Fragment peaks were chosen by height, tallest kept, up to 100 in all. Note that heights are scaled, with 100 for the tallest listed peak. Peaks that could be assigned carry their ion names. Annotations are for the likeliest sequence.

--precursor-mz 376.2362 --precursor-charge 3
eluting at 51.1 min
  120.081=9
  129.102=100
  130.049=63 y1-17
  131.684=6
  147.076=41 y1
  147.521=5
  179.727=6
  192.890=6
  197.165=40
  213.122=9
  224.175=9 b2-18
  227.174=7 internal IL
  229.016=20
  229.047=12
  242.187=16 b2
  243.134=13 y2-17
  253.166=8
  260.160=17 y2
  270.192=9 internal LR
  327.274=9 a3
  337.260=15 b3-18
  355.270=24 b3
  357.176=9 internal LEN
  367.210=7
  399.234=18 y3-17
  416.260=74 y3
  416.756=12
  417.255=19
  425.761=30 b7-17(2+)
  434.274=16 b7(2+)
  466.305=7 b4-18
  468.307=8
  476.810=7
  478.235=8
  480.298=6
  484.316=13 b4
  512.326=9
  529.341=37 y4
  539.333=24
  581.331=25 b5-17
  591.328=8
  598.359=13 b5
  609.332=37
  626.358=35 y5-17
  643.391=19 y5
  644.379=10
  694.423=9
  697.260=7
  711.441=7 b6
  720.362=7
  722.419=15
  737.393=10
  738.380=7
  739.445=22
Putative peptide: KILENLRLQ (prob. 99%)
Chemical formula: C50H91N15O14
Calculated monoisotopic mass: 1125.6870 Da
Cleavages seen: 7 of 8
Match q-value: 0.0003
Neutral mass: 1125.687 Da

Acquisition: Source organism: Homo sapiens. The sample: material: frontal cortex; clinical group: Alzheimer's disease. Proteins were subjected to digestion with Lys-N. The instrument in this experiment was Orbitrap Eclipse; ions were fragmented by HCD.